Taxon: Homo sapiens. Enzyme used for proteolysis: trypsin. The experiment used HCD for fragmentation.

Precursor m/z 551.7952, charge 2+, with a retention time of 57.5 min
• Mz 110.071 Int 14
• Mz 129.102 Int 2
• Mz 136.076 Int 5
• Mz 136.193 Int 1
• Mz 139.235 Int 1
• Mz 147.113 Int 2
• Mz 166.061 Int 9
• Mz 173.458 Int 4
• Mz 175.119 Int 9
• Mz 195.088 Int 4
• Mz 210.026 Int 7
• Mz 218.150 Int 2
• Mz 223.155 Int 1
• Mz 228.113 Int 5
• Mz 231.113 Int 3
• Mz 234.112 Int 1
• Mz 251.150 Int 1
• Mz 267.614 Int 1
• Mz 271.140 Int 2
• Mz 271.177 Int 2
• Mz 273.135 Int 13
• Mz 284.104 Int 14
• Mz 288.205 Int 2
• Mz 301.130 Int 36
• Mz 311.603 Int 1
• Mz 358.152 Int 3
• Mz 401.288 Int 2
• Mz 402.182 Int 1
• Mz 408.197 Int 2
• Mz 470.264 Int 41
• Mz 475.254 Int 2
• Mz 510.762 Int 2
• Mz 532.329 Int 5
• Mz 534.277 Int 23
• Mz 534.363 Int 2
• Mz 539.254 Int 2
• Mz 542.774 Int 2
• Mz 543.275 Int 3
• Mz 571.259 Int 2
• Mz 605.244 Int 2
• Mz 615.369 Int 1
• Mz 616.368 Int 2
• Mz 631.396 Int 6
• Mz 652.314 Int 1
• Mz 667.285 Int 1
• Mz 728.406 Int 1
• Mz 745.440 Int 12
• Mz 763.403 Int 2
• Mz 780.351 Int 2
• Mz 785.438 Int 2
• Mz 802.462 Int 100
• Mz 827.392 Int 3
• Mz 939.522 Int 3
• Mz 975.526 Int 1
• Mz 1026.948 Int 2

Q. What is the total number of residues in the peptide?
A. Length: 9 residues.

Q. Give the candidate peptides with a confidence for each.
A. YHGNVMLLR (firm)

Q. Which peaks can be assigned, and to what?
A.
175.12	y1 +R
288.21	y2 +L
401.29	y3 +L
532.33	y4 +M
631.40	y5 +V
745.44	y6 +N
802.46	y7 +G
939.52	y8 +H
470.26	y8^2
301.13	b2 +YH
358.15	b3 +G
571.26	b5 +NV
408.20	b7^2 +ML
271.18	y2-NH3
728.41	y6-NH3
785.44	y7-NH3
273.14	a2
195.09	int. HG
271.14	int. GNV
402.18	int. GNVM
110.07	imm. H
136.08	imm. Y

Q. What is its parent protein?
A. Fatty acid synthase (FASN, P49327), residues 2439 to 2447.

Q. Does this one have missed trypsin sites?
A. Missed cleavages: none.